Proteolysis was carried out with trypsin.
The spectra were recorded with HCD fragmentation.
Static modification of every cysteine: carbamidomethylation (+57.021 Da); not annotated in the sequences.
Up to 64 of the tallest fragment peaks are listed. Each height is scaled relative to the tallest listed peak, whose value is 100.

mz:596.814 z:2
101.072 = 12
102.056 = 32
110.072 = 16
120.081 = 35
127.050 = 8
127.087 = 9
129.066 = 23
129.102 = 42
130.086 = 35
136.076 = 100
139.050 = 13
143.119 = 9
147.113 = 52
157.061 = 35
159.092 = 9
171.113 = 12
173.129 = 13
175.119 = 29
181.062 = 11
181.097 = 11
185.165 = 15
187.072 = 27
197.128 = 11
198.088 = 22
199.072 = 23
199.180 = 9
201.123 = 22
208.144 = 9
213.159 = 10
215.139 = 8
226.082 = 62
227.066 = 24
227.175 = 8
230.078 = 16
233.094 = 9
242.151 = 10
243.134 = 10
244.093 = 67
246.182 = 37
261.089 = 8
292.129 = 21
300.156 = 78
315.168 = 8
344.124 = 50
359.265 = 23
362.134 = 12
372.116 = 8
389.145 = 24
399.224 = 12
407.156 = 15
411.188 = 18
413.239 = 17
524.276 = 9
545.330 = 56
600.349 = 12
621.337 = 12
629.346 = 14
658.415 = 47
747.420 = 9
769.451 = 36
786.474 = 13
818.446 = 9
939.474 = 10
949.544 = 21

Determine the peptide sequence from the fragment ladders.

The precursor at m/z 596.814 with charge 2+ has a neutral mass of 1191.613 Da.

y-ion ladder, read starting at the C-terminus, from H2O plus a proton (19.018):
y1 147.113: +128.095 = K
y2 246.182: +99.069 = V
y3 359.265: +113.083 = L/I
y(n) 545.330: +186.065 = a gap (could be W, or A + D, or E + G, in either order)
y(n) 658.415: +113.085 = L/I
y(n) 786.474: +128.059 = Q
y(n) 949.544: +163.070 = Y
Step from the last y ion to MH+: 243.08 = a gap (could be D + Q, or E + N, in either order)

For the b series, read from the N-terminus and start from a proton (1.007):
b2 244.093: +243.086 = a gap (could be D + Q, or E + N, or G + W, in either order)
b3 407.156: +163.063 = Y

That gives [243.086 Da]YQL[186.065 Da]LVK; these steps do not settle the rest. L = Leu or Ile.

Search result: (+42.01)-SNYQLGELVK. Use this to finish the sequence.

Gap 243.086 -> (+42.01)-SN (243.086)
Gap 186.065 -> GE (186.064)
Whole peptide: calculated 1191.614 Da, measured 1191.613.

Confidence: confident
Interpreted peaks: 101.072 is immonium Q | 102.056 is a1+ | 129.102 is y1-H2O+ | 130.086 is y1-NH3+ | 136.076 is immonium Y | 143.119 is internal-LG-CO | 147.113 is y1+ | 171.113 is internal-LG | 185.165 is internal-LV-CO | 187.072 is internal-GE | 213.159 is internal-LV | 215.139 is internal-EL-CO | 226.082 is b2-H2O+ | 227.066 is b2-NH3+ | 242.151 is internal-QL | 243.134 is internal-EL | 244.093 is b2+ | 246.182 is y2+ | 292.129 is internal-YQ | 300.156 is internal-LGE | 359.265 is y3+ | 389.145 is b3-H2O+ | 399.224 is internal-GELV | 407.156 is b3+ | 413.239 is internal-LGEL | 545.330 is y5+ | 658.415 is y6+ | 769.451 is y7-NH3+ | 786.474 is y7+ | 949.544 is y8+